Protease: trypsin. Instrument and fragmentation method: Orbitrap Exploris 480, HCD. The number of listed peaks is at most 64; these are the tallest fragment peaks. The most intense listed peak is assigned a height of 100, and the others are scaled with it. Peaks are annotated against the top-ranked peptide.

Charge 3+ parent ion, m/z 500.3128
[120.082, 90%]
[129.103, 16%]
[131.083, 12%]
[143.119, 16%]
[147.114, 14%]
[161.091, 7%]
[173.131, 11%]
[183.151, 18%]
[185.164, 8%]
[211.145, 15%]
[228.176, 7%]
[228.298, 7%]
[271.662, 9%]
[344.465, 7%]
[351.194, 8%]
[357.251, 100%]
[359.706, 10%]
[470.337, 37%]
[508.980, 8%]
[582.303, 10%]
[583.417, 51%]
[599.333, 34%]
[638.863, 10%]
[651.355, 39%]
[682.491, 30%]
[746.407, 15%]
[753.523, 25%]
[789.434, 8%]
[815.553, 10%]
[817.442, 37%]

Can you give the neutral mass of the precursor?
Multiplying (m/z − 1.00728) by 3 gives a neutral mass of 1497.917 Da.

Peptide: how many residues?
Peptide length = 13 residues.

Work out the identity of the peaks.
120.082  imm. F
129.103  y1-H2O
147.114  y1
211.145  b2-NH3
228.176  b2
271.662  b4(2+)
357.251  y3
470.337  y4
582.303  b5-NH3
583.417  y5
599.333  b5
682.491  y6
746.407  b6
753.523  y7
817.442  b7

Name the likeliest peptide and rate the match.
KVWQGFAVLLPLK
P(correct): 99%

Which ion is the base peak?
It is y3 at m/z 357.251: the last 3 residues (PLK), charge 1+.